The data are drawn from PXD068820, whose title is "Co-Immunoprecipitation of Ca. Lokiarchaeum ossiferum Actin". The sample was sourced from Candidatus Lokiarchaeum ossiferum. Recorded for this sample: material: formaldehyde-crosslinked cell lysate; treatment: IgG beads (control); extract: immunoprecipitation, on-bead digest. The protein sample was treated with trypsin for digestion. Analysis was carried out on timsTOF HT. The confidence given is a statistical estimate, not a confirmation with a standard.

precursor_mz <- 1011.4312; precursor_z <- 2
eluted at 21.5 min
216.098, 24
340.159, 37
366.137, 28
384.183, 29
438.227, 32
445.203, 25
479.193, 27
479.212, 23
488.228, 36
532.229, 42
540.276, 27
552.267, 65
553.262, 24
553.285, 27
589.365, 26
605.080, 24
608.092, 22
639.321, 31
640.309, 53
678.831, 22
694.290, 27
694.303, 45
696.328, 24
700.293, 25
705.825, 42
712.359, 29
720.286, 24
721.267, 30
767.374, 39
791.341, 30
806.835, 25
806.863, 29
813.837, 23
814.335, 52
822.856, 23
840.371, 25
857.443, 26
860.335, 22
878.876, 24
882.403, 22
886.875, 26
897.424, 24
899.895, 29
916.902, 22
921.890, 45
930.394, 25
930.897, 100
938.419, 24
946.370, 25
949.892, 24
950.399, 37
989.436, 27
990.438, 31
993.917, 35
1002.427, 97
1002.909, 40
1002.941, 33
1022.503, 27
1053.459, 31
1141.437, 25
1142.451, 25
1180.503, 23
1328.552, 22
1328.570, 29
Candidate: APNTPASGANGDGSMSQTQSGS
Confidence: highly likely, 90%
Modified residues: none
Elemental formula: C77H124N26O36S
Error: +4.3 ppm
Cleavages seen: 10 of 21
Protein match: Protease 1 (P15636)
Protein positions: 287-308
Protein's organism: Achromobacter lyticus
Order not shown by the fragments: A1-T4, P5-A6, G13-M15, S16-Q17, T18-S22
Matched peaks: 1002.427 -> p-H2O++, 552.267 -> b6, 694.303 -> y7, 1002.909 -> p-NH3++, 767.374 -> b9, 639.321 -> b7, 1053.459 -> b12, 384.183 -> b4, 445.203 -> int. SQTQ, 1142.451 -> y12 iso1, 1141.437 -> y12, 938.419 -> b11, 696.328 -> b8, 216.098 -> int. ASG, 479.212 -> y5, 1180.503 -> b14-NH3, 1328.552 -> b15